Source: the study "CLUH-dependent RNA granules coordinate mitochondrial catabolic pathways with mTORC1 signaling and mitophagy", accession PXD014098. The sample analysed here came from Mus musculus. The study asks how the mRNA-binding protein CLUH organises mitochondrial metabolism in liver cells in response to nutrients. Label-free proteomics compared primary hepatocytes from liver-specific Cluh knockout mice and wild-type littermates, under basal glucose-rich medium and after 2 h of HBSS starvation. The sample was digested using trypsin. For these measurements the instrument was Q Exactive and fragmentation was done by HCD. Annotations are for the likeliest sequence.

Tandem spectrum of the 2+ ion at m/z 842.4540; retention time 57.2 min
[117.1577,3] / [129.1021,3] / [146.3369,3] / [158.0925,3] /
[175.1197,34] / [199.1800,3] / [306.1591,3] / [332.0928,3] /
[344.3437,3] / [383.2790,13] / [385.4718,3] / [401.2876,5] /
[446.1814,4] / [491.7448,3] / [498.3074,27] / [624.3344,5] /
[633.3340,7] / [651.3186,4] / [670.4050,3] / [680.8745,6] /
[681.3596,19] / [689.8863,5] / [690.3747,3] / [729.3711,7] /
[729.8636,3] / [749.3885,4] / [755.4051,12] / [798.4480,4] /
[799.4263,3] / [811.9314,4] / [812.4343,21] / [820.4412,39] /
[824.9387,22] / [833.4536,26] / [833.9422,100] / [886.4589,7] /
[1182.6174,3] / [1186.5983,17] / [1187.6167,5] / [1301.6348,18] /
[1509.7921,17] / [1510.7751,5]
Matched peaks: 175.1197 -> y1, 306.1591 -> y2, 749.3885 -> y6, 886.4589 -> y7, 1186.5983 -> y10, 1301.6348 -> y11, 651.3186 -> y11^2, 729.3711 -> y12^2, 383.2790 -> b3, 498.3074 -> b4, 798.4480 -> b7, 633.3340 -> b11^2, 689.8863 -> b12^2, 1509.7921 -> b13, 755.4051 -> b13^2, 158.0925 -> y1-NH3, 624.3344 -> b11-H2O^2, 680.8745 -> b12-H2O^2, 681.3596 -> b12-NH3^2, 199.1800 -> a2, 833.4536 -> precursor-H2O^2, 833.9422 -> precursor-NH3^2
Rank 1: LIRDATQHTQTLMR [confident, 99%]
Elemental formula: C70H122N24O22S
Share of listed intensity explained: 71%
Bond coverage: 8 of 13
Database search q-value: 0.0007
Organism: Mus musculus
Residues whose order the peaks leave open: A5-Q7, T9-T11